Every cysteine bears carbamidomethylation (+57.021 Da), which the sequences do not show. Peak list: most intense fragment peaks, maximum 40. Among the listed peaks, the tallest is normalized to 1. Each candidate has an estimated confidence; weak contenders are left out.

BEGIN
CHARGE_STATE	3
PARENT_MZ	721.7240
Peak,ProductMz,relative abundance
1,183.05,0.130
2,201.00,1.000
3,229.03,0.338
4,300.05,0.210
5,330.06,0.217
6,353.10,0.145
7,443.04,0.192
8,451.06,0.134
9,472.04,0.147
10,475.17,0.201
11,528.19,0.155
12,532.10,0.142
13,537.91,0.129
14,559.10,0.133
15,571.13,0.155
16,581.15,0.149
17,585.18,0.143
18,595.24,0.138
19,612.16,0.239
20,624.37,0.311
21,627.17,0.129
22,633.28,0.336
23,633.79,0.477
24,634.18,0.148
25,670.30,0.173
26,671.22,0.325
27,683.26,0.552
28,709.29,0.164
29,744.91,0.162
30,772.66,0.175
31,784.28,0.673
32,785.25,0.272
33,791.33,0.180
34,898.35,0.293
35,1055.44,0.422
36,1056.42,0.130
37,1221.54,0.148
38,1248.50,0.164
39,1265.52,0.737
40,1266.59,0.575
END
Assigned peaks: a2 = 201.00 | b2 = 229.03 | b3 = 300.05 | y3 = 475.17 | y9++ = 528.19 | y10++ = 585.18 | y4-NH3 = 595.24 | y4 = 612.16 | y11-H2O++ = 624.37 | y11++ = 633.28 | b6 = 671.22 | y5 = 683.26 | y6 = 784.28 | y6 isotope = 785.25 | b8 = 898.35 | y9 = 1055.44 | y9 isotope = 1056.42 | b12-H2O or y11-NH3 = 1248.50 | y11 = 1265.52
ID: DIAEELKVPLGTLTAHWNR
P(correct): 99%
Next best: none
Modified residues: none | Precursor error: +0.8 ppm | Intensity explained: 62% | Backbone bonds with an ion: 10 of 18 | Precursor neutral mass: 2162.150 Da

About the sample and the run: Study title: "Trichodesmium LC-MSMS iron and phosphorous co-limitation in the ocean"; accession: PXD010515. Source species: Trichodesmium erythraeum IMS101. Recorded for this sample: strain: IMS101. The digestion used trypsin. The spectra were recorded on Orbitrap Fusion. The fragment scans are low resolution (about ±0.5 m/z).